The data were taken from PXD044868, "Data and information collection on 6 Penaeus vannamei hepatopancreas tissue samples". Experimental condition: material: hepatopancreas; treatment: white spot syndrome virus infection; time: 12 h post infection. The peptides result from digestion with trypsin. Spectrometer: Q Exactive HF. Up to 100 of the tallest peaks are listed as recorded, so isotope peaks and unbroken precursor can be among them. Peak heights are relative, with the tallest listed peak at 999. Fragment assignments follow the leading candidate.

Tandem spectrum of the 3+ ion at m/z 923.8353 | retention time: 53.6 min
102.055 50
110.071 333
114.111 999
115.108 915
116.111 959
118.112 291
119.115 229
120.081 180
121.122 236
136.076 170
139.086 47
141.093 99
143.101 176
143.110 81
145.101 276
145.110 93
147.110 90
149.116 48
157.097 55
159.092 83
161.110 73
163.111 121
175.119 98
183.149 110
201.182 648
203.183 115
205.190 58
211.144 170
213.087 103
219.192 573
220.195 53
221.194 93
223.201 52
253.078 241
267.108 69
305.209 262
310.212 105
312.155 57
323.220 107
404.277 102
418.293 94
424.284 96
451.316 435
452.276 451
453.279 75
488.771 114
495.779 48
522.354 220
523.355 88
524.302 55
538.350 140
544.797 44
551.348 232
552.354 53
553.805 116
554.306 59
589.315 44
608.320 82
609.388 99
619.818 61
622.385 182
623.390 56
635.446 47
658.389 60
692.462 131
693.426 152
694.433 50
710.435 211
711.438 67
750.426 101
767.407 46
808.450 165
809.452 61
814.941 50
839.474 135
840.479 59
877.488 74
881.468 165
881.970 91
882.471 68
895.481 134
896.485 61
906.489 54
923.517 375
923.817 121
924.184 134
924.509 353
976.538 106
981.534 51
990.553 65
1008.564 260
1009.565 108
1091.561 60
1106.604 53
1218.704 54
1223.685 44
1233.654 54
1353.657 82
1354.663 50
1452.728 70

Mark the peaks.
y1 451.316, y2 538.350, y3 609.388, y4 710.435, y5 839.474, y6 976.538, y6^2 488.771, y7 1091.561, y8^2 619.818, y9 1353.657, y10 1452.728, y13^2 881.468, y15^2 981.534, b1 452.276, b2 551.348, b3 622.385, b4 693.426, b5 808.450, b6 895.481, b7 1008.564, b9 1218.704, b7-H2O 990.553, a1 424.284, PLV internal 310.212, immonium E 102.055, immonium H 110.071, reporter ion 114.111, reporter ion 115.108, reporter ion 116.111, reporter ion 118.112, reporter ion 119.115, reporter ion 121.122, b1 isotope 453.279, b2 isotope 552.354, b3 isotope 623.390, b4 isotope 694.433, y4 isotope 711.438, b5 isotope 809.452, y5 isotope 840.479, y13^2 isotope 881.970, y13^2 2nd isotope 882.471, b6 isotope 896.485, b7 isotope 1009.565, y9 isotope 1354.663

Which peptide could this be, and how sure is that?
* [iTRAQ8plex]-FVAAN[Deamidated]SLPLVVDFN[Deamidated]HETASK[iTRAQ8plex] (very strong, 99%)

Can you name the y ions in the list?
y1, y2, y3, y4, y5, y6, y7, y8, y9, y10, y13 and y15.

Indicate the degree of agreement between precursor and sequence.
The calculated m/z is 923.8355, so the error is -0.2 ppm.

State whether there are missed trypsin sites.
Missed sites: 0.